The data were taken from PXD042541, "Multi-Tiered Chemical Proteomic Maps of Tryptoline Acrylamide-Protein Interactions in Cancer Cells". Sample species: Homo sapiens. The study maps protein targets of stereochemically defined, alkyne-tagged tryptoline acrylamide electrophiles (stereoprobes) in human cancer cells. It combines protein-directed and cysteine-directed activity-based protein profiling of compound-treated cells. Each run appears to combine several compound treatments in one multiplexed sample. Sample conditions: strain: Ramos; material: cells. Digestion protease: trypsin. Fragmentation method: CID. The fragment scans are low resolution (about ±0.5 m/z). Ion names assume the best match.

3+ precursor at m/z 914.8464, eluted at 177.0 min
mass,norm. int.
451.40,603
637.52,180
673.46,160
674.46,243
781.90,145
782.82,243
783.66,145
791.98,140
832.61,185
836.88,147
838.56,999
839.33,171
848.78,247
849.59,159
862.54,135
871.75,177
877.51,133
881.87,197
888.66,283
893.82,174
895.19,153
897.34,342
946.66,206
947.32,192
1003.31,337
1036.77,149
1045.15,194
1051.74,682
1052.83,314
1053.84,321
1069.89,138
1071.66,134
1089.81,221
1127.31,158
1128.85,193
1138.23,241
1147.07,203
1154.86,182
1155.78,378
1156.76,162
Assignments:
451.40 → y1
897.34 → b14²⁺
1003.31 → b16²⁺
1053.84 → b17²⁺
946.66 → b15²⁺
1147.07 → b19²⁺
832.61 → b13²⁺
637.52 → y3
Putative IDs:
1) (+304.21)-SYGSQEPLAALLEEVITDAK(+304.21) | uncertain, 60%
2) none of these | uncertain, 40%
Observed mass: 2741.517 Da